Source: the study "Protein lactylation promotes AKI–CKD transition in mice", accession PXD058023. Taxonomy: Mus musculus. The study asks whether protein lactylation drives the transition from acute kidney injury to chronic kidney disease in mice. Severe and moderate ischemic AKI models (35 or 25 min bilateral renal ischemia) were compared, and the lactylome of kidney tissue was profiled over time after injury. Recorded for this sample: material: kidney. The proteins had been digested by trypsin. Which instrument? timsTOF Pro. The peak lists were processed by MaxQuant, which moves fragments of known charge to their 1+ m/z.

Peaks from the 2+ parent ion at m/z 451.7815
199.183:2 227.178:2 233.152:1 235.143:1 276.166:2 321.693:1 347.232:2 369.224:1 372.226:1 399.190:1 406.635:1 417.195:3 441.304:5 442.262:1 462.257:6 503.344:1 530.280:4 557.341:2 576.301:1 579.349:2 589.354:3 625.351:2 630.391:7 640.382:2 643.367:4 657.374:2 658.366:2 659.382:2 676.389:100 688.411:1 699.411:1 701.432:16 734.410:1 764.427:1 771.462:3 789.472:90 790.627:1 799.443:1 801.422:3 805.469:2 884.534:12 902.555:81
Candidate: ILK(+86.04)DSIK
Conf.: 0.85
Alternative assignments: another sequence or form 0.15
Modifications: hydroxyisobutyrylation on K3; Molecular formula: C41H75N9O13; Calculated mass: 901.5484 Da; Precursor mass error: +0.0 ppm; Backbone bonds with an ion: 5 of 6; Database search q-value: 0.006
Marked peaks: y_3 (347.232), y_4 (462.257), y_5 (676.389), y_6 (789.472), b_2 (227.178), b_3 (441.304), b_5 (643.367), y_6-H2O (771.462), b_5-H2O (625.351), a_2 (199.183), parent (902.555), int LK(+86.04)DS (530.280)